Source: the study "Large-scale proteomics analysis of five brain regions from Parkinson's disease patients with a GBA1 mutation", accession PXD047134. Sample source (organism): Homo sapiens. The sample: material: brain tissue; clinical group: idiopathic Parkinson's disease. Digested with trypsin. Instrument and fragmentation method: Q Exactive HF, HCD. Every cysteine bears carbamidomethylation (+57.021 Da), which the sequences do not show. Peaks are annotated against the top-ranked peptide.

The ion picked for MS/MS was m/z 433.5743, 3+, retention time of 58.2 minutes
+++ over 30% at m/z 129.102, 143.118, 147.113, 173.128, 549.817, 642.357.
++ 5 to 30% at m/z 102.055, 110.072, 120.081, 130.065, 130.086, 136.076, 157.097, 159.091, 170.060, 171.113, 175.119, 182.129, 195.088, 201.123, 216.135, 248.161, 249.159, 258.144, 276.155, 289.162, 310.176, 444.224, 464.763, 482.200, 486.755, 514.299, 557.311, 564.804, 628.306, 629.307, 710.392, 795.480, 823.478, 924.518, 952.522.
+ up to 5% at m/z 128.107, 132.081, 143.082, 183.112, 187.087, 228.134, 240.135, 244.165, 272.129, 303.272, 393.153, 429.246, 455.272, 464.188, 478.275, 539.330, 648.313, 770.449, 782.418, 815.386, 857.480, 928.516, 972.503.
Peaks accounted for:
y1	175.12
y5	642.36
y6	770.45
y7	857.48
y7 2+	429.25
y8	972.50
y8 2+	486.76
y10 2+	564.80
b2	171.11
b3	228.13
a2	143.12
immonium E	102.06
Top hit: GLGVDSKPELQR
Est. probability: 0.99
Not ruled out: -
Calculated mass: 1297.6990 Da; Precursor mass error: +1.6 ppm; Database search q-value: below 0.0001; Protein: Actin-associated protein FAM107A (FAM107A, O95990); Residues: 58-69; Measured neutral mass: 1297.701 Da; Order taken from the database: G1-L2, P8-Q11